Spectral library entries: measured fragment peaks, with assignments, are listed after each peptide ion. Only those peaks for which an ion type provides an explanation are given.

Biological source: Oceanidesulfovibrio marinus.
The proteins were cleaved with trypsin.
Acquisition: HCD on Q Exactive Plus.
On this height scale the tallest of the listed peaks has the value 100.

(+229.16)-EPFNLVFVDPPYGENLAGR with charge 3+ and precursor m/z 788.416
120.081 52.4% = F immonium;
136.075 8.1% = Y immonium;
175.119 4.1% = y(1);
185.092 7.1% = internal-DP-CO;
213.086 3.9% = internal-DP;
219.149 16.8% = internal-VF-CO;
230.170 7.2% = intact tag;
232.140 5.0% = y(2);
247.144 12.4% = internal-VF;
359.212 14.2% = b(1);
362.170 13.7% = internal-FVD;
456.266 4.2% = b(2);
488.745 20.2% = y(9)(2+);
530.305 6.6% = y(5);
537.272 100.0% = y(10)(2+);
603.333 6.7% = b(3);
716.368 13.4% = y(7);
717.375 62.7% = b(4);
802.465 6.2% = a(5);
830.460 62.2% = b(5);
879.431 10.2% = y(8);
929.528 41.3% = b(6);
976.483 28.3% = y(9);
1056.512 5.0% = y(10)-NH3;
1073.536 92.2% = y(10);
1076.599 11.5% = b(7);
1188.563 8.4% = y(11);
1290.692 16.3% = b(9)
Confidence in the match: almost certain

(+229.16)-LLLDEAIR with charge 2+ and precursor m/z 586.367
158.092 17.4% = y(1)-NH3;
175.119 100.0% = y(1);
230.170 57.0% = intact tag;
343.254 15.8% = b(1);
488.282 22.9% = y(4);
684.449 18.4% = b(4);
813.492 9.3% = b(5);
884.530 12.1% = b(6)
Confidence in the match: almost certain

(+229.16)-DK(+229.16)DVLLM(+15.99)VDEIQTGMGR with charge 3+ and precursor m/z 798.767
175.119 5.4% = y(1);
230.170 10.4% = intact tag;
345.196 4.7% = b(1);
409.244 43.6% = b(3)(2+);
420.201 5.7% = y(4);
458.778 15.9% = b(4)(2+);
515.320 35.5% = b(5)(2+);
521.250 8.9% = y(5);
571.862 38.7% = b(6)(2+);
645.380 18.2% = b(7)(2+);
649.308 9.5% = y(6);
694.914 6.6% = b(8)(2+);
752.429 9.4% = b(9)(2+);
762.392 8.0% = y(7);
777.431 100.0% = precursor-CH4SO(3+);
816.950 8.2% = b(10)(2+);
891.435 13.0% = y(8);
1006.462 13.6% = y(9);
1029.632 3.9% = b(5);
1105.528 10.4% = y(10);
1188.565 8.2% = y(11)-CH4SO;
1301.654 3.8% = y(12)-CH4SO
Confidence in the match: almost certain

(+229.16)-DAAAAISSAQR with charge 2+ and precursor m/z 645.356
158.092 9.9% = y(1)-NH3;
175.119 100.0% = y(1);
230.170 34.0% = intact tag;
286.150 13.5% = y(2)-NH3;
345.196 31.1% = b(1);
357.188 5.8% = y(3)-NH3;
416.234 17.2% = b(2);
487.271 19.1% = b(3);
548.277 7.6% = y(5);
558.307 14.5% = b(4);
629.345 28.3% = b(5);
636.344 35.3% = precursor-H2O(2+);
661.361 5.8% = y(6);
732.398 8.9% = y(7);
742.430 17.9% = b(6);
803.435 11.9% = y(8);
829.463 7.7% = b(7);
874.475 10.5% = y(9);
945.517 22.3% = y(10);
969.519 6.2% = b(9)-H2O
Confidence in the match: almost certain

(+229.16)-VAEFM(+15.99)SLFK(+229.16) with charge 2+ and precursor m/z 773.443
230.170 12.9% = intact tag;
301.243 6.8% = a(1);
329.238 10.5% = b(1);
376.275 6.1% = y(1);
400.275 4.5% = b(2);
501.323 1.2% = a(3);
523.343 4.1% = y(2);
529.317 6.8% = b(3);
636.427 1.9% = y(3);
648.392 6.8% = a(4);
676.387 3.6% = b(4);
723.460 2.8% = y(4);
741.442 100.0% = precursor-CH4SO(2+);
759.423 1.1% = b(5)-CH4SO;
764.436 1.0% = precursor-H2O(2+);
806.497 2.6% = y(5)-CH4SO;
953.566 2.0% = y(6)-CH4SO;
1082.605 1.4% = y(7)-CH4SO;
1153.642 3.1% = y(8)-CH4SO;
1217.642 1.3% = y(8)
Confidence in the match: almost certain

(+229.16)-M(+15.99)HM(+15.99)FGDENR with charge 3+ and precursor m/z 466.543
110.071 29.5% = H immonium;
120.081 40.2% = F immonium;
175.119 40.3% = y(1);
230.170 24.4% = intact tag;
257.636 46.8% = b(2)(2+);
289.161 36.7% = y(2);
331.153 30.2% = b(3)(2+);
377.205 15.0% = b(1);
418.204 37.2% = y(3);
445.209 42.7% = precursor-CH4SO(3+);
450.266 64.2% = b(2)-CH4SO;
514.264 59.4% = b(2);
533.232 16.4% = y(4);
590.252 100.0% = y(5);
737.320 69.0% = y(6);
820.358 13.8% = y(7)-CH4SO
Confidence in the match: almost certain